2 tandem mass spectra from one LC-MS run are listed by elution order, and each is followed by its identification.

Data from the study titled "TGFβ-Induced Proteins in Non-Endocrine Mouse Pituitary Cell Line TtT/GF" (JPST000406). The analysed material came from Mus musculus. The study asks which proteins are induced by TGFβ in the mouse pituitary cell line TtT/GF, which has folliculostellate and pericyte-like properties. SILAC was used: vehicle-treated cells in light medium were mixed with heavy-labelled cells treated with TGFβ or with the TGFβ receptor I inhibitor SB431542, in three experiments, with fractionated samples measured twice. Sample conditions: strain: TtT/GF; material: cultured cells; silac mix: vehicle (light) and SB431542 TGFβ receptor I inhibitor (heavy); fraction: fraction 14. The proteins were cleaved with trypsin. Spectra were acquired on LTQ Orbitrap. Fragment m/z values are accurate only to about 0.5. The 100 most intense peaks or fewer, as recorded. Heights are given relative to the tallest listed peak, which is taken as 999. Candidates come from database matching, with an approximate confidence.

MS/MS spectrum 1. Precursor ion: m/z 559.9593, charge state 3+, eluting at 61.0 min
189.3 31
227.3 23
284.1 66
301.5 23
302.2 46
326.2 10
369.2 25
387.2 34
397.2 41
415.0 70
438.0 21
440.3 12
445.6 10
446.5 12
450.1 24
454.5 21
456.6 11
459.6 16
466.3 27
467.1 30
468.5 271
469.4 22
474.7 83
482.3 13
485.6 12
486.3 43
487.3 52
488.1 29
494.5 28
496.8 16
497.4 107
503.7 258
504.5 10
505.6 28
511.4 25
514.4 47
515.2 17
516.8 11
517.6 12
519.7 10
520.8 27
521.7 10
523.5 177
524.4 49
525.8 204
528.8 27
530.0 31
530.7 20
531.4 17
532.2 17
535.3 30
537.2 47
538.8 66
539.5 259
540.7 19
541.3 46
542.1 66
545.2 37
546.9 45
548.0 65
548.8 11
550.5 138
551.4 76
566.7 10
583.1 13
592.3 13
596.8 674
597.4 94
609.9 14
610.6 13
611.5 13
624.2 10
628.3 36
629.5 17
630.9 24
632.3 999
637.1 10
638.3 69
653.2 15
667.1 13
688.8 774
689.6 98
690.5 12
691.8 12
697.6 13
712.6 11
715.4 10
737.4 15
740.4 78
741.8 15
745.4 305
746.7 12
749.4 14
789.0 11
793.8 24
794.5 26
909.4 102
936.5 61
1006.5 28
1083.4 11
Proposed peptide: TSILAAANPVSGHYDR[+6.0201]
Match confidence: secure, 99%
Also possible: none
Ion assignments: 189.3 = b2; 284.1 = b3-H2O; 302.2 = b3; 397.2 = b4-H2O; 468.5 = y8++; 486.3 = b5; 497.4 = y14+++; 525.8 = y9++; 539.5 = b6-H2O; 596.8 = y11++; 628.3 = b7; 632.3 = y12++; 688.8 = y13++; 740.4 = y6; 745.4 = y14++; 936.5 = y8

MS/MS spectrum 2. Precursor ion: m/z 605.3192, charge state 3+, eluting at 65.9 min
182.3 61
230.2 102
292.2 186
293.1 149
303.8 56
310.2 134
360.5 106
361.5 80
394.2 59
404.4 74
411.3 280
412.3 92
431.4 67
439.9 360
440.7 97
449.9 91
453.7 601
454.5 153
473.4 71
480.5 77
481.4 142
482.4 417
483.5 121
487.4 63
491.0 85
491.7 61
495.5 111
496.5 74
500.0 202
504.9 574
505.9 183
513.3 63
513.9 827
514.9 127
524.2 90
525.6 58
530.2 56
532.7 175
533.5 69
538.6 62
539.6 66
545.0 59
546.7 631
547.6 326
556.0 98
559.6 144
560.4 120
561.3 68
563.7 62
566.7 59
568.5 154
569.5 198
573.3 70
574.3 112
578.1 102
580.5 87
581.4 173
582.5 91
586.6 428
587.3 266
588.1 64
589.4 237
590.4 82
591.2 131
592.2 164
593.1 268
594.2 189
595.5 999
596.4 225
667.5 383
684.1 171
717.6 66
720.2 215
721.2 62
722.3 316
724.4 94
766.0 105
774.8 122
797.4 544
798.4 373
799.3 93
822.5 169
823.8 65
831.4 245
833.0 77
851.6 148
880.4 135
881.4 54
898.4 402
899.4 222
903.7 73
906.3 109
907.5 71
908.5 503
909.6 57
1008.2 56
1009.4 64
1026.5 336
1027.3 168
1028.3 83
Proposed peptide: HFHALGGWGELQNTIK[+6.0201]
Match confidence: secure, 99%
Also possible: none
Ion assignments: 303.8 = b5++; 453.7 = b8++; 481.4 = y4; 482.4 = b9++; 546.7 = b10++; 591.2 = y5-H2O; 592.2 = y5-NH3; 667.5 = b12++; 720.2 = b7; 721.2 = b7 13C; 722.3 = y6; 724.4 = b13++; 774.8 = b14++; 831.4 = b15++; 851.6 = y7; 906.3 = b8; 907.5 = b8 13C; 908.5 = y8; 909.6 = y8 13C